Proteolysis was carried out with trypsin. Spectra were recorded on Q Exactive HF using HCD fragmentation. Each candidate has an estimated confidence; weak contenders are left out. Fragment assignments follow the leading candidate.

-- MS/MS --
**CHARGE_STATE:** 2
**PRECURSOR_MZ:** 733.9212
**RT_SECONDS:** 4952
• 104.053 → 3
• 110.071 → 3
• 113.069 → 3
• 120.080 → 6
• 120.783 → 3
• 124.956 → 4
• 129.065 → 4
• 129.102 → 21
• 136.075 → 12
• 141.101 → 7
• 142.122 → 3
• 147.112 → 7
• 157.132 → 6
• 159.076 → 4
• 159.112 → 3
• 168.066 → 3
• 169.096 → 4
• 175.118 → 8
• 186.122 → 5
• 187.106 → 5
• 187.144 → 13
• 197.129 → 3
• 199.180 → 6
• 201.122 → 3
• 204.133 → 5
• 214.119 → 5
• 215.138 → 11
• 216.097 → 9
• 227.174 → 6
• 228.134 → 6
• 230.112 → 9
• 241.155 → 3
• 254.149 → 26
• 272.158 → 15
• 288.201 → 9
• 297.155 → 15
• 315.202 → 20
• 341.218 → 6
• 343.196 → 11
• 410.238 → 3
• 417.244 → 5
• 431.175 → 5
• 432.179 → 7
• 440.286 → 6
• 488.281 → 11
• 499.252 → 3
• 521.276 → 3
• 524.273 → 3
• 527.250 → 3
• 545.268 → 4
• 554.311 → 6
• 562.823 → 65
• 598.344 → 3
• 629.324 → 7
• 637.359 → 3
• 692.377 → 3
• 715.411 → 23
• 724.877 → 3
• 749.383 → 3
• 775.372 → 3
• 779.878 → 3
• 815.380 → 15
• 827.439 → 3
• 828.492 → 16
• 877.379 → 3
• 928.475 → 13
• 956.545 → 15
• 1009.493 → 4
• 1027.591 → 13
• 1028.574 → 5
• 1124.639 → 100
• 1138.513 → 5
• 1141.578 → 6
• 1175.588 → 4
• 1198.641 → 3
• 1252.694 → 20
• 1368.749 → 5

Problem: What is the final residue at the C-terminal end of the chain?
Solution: Arginine, symbol R.

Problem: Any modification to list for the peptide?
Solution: No.

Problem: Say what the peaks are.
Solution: y1+ 175.118; y2+ 288.201; y3+ 417.244; y4+ 488.281; y6+ 715.411; y7+ 828.492; y8+ 956.545; y9+ 1027.591; y10+ 1124.639; y10++ 562.823; b4+ 343.196; y10-NH3++ 554.311; a2+ 157.132; a4+ 315.202; internal AG 129.065; internal PA-CO 141.101; internal GT 159.076; internal PA 169.096; internal IN 228.134; internal AGT 230.112; internal PAQ 297.155; internal INI 341.218; internal PAQI 410.238

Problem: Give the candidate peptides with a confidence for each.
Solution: LAGTPAQINIAEIR
Certainty: almost certain, 99%

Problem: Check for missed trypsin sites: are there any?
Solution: Missed sites: 0.